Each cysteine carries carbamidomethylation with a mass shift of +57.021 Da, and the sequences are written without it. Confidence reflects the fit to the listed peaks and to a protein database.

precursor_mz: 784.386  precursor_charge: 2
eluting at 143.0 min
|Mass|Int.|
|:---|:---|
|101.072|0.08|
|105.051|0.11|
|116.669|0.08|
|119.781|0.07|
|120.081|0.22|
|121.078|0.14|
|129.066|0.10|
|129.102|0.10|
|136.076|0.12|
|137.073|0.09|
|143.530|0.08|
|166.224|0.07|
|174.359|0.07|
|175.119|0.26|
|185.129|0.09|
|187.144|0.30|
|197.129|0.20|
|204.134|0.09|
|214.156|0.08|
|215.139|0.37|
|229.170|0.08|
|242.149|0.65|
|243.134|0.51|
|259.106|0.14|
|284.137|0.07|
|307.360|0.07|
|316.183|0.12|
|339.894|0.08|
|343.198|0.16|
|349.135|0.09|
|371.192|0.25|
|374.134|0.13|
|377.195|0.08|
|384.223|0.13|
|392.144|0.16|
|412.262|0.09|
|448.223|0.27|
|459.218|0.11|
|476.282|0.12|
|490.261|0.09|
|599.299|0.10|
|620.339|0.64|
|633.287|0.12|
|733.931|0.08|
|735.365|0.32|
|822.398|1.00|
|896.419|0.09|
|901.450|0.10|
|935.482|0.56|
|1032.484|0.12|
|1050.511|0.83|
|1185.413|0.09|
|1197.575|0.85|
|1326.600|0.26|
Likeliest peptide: GALEFDLSDGSSTIR [0.99]
Backbone bonds with an ion: 10 of 14; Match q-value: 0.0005; Protein match: Peptidase S9 prolyl oligopeptidase catalytic domain-containing protein (LOC112273389, A0A2K1IUG0); Order not fixed by the main ion series: G1-A2, G10-S11, S12-I14
Ion assignments: y_8 822.40 | y_11 1197.58 | y_10 1050.51 | b_3 242.15 | y_6 620.34 | y_9 935.48 | internal-LE 243.13 | internal-TI 215.14 | y_7 735.37 | internal-TI-CO 187.14 | y_12 1326.60 | y_1 175.12 | b_4 371.19 | F immonium 120.08 | internal-TI-H2O 197.13 | a_4 343.20 | internal-EFD 392.14 | internal-EFD-H2O 374.13 | y_4 476.28 | b_6 633.29 | y_10-H2O 1032.48 | b_2 129.07 | y_11++ 599.30 | internal-AL 185.13 | a_3 214.16 | a_2 101.07

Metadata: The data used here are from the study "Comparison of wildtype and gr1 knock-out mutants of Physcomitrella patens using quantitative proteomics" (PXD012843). The sample was obtained from Physcomitrium patens. Experimental condition: material: protonema; treatment: low light; mixed genotypes: wild type background (plastid roGFP2 sensor line) and gr1 knockout. The digestion used trypsin. Spectra were recorded on Q Exactive using HCD fragmentation.